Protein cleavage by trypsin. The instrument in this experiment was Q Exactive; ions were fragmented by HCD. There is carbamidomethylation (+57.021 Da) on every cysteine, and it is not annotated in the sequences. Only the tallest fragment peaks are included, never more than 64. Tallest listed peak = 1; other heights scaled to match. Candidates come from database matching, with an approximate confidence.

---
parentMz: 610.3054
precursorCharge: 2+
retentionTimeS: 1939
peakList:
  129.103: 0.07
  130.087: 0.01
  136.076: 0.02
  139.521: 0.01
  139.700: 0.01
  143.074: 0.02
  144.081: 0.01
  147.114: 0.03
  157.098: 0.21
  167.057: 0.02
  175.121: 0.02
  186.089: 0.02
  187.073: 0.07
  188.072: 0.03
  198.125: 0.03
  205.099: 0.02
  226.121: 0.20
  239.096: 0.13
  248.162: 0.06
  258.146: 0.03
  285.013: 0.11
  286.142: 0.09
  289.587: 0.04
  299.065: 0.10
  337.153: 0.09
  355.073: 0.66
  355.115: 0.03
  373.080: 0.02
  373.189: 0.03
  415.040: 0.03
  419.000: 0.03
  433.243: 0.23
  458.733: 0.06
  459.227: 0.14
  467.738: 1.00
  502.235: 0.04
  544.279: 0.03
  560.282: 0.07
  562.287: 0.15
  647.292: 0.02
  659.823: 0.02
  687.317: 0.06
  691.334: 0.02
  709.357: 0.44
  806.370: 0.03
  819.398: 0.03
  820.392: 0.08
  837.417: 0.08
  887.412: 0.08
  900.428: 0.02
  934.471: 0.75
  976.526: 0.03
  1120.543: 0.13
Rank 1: VGEPQFEGQTK - 80%; alternatively VADPQFEGQTK - 10%
Measured neutral mass: 1218.596 Da
Labelled peaks (best match): y1 = 147.11 | y2 = 248.16 | y4 = 433.24 | y5 = 562.29 | y6 = 709.36 | y7 = 837.42 | y8 = 934.47 | y8(2+) = 467.74 | y10 = 1120.54 | b2 = 157.10 | b3 = 286.14 | y1-17 = 130.09 | y5-18 = 544.28 | y7-18 = 819.40 | y7-17 = 820.39 | y8-18(2+) = 458.73 | y8-17(2+) = 459.23 | a2 = 129.10 | a3 = 258.15 | GQ internal = 186.09 | GE internal = 187.07 | PQ-28 internal = 198.13 | PQ internal = 226.12 | PQF internal = 373.19 | EPQF internal = 502.24 | PQFEGQ internal = 687.32